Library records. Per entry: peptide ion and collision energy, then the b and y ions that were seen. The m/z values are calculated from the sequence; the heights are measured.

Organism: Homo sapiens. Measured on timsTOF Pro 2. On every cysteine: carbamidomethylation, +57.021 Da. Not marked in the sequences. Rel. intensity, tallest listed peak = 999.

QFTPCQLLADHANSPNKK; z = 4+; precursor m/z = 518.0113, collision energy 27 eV
377.18 272 b3+
448.24 385 y8++
474.23 265 b4+
486.30 349 y4+
505.75 443 y9++
541.27 469 y10++
573.34 367 y5+
597.81 999 y11++
634.27 229 b5+
654.36 476 y12++
687.38 283 y6+
718.39 512 y13++
758.42 410 y7+
762.32 301 b6+
875.41 403 b7+
1081.54 145 y10+
1307.71 94 y12+

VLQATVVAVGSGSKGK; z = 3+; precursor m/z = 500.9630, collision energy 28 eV
310.67 999 y7++
341.22 556 b3+
445.26 491 y10++
476.28 751 y5+
494.79 680 y11++
513.30 124 b5+
545.32 597 y12++
563.31 443 y6+
580.84 591 y13++
612.37 757 b6+
620.34 497 y7+
644.86 656 y14++
711.44 715 b7+
719.40 526 y8+
782.48 538 b8+
790.44 821 y9+
889.51 627 y10+
988.58 207 y11+

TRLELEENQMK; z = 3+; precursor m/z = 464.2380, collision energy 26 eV
500.28 999 b4+
520.25 265 y4+
613.37 247 b5+
649.30 284 y5+
778.34 333 y6+
891.42 284 y7+

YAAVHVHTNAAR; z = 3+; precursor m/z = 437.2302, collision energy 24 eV
235.11 550 b2+
306.14 355 b3+
317.19 425 y3+
335.17 304 y6++
384.71 535 y7++
431.24 351 y4+
453.24 511 y8++
497.25 363 b9++
532.28 289 y5+
538.29 425 y10++
573.81 999 y11++
669.34 613 y6+
768.41 35 y7+
905.47 273 y8+

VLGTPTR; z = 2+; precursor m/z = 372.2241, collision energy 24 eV
373.22 887 y3+
468.28 999 b5+
474.27 861 y4+
531.29 284 y5+
644.37 612 y6+